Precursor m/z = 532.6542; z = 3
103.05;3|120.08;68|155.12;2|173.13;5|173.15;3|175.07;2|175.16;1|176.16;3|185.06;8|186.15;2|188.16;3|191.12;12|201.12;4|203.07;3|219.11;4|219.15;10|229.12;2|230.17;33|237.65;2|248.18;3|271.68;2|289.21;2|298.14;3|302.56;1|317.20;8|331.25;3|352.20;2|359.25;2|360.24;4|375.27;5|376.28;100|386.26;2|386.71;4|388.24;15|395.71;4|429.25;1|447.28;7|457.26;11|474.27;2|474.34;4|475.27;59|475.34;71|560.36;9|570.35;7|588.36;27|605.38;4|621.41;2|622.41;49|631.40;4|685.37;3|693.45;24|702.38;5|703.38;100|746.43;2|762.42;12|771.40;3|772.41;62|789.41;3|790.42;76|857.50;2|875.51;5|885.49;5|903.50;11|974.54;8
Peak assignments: 376.28 [y1], 475.34 [y2], 622.41 [y3], 693.45 [y4], 317.20 [b1], 388.24 [b2], 475.27 [b3], 588.36 [b4], 703.38 [b5], 790.42 [b6], 903.50 [b7], 974.54 [b8], 359.25 [y1-NH3], 605.38 [y3-NH3], 457.26 [b3-H2O], 570.35 [b4-H2O], 685.37 [b5-H2O], 772.41 [b6-H2O], 885.49 [b7-H2O], 289.21 [a1], 360.24 [a2], 447.28 [a3], 560.36 [a4], 762.42 [a6], 875.51 [a7], 173.13 [int. SI-CO], 175.07 [int. DS-CO], 185.06 [int. DS-H2O], 191.12 [int. AF-CO], 201.12 [int. SI], 203.07 [int. DS], 219.11 [int. AF], 229.12 [int. ID], 120.08 [F immonium], 230.17 [intact tag]
Peptide call: [+229.1629]-SASIDSLAFVK[+229.1629]
Conf.: 99%
Lower-ranked matches: none
Modifications: a TMT 6/10/11-plex tag on the N-terminus and a TMT 6/10/11-plex tag on K11
Formula: C67[13C]8H124N14[15N]2O21
Calculated monoisotopic mass: 1594.9336 Da
Matched intensity: 91%
Bond coverage: 10 of 10
From protein: Carnitine O-acetyltransferase (Crat, P47934)
Protein positions: 470-480
Taxon: Mus musculus
Observed mass: 1594.941 Da
Order taken from the database: none

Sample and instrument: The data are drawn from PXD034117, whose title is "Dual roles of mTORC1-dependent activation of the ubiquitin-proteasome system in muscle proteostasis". The material is from Mus musculus. Sample details: material: skeletal muscle. For digestion, trypsin was used. Acquisition instrument: Q Exactive HF.